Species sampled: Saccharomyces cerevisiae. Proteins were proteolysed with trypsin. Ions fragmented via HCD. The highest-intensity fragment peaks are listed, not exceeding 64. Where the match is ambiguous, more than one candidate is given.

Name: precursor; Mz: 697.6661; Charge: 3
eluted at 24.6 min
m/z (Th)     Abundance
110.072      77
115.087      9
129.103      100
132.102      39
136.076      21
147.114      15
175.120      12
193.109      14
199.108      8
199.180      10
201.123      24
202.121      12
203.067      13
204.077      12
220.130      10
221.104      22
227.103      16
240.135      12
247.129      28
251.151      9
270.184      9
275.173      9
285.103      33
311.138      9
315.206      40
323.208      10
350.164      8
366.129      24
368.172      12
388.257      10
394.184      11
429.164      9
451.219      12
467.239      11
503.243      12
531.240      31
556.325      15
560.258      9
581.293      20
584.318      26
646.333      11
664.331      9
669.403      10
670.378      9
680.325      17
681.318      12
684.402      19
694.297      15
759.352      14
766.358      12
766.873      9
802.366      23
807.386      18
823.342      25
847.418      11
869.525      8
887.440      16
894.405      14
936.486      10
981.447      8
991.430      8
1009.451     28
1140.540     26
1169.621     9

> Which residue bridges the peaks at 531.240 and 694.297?
gap=163.057; residue=tyrosine (Y); residue mass=163.063

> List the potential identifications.
HM[+15.9949]FVYEKPPKEEPESDI [99%]

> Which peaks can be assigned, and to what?
110.072	H immonium
132.102	y1
136.076	Y immonium
221.104	b2-CH4SO
247.129	y2
285.103	b2
323.208	int KPP
368.172	b3-CH4SO
429.164	int PESD
467.239	b4-CH4SO
503.243	a4
531.240	b4
560.258	y5
581.293	int PPKEE
694.297	b5
759.352	b6-CH4SO
766.358	b12++
823.342	b6
887.440	b7-CH4SO
1140.540	y10

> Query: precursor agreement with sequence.
Calc. m/z 697.6628, error +4.7 ppm.

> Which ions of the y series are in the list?
y1, y2, y5 and y10.

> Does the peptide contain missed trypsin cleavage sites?
Cleavage did not occur after K10; the total is 1.